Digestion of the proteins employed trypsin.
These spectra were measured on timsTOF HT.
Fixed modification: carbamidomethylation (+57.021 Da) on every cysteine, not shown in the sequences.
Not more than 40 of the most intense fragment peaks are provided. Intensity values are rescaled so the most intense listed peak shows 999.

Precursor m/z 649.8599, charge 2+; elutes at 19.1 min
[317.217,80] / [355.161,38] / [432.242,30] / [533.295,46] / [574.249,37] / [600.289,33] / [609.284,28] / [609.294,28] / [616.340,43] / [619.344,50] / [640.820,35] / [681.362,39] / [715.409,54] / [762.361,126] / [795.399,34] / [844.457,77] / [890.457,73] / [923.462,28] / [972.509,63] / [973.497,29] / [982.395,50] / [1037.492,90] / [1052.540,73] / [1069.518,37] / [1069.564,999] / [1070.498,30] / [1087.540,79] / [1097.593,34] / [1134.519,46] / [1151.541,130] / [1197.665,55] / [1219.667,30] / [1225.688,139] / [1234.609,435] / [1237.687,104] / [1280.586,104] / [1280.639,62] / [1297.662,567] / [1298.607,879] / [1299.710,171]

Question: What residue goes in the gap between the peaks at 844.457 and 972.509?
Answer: A gap of 128.052 fits glutamine (Q), residue mass 128.059.

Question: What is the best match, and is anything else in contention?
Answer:
* TKPQEVNLNQK	99%

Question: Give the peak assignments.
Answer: 355.16: int PQE, 616.34: y5, 715.41: y6, 844.46: y7, 972.51: y8, 1052.54: y9-NH3, 1069.56: y9, 1197.67: y10
Probable second peptide in the scan: FNM[+15.9949]KNDTDLGK, charge 2, m/z 649.81; its peaks: 317.22: y3, 533.30: y5, 762.36: y7, 890.46: y8, 982.40: b8, 1037.49: y9, 1151.54: y10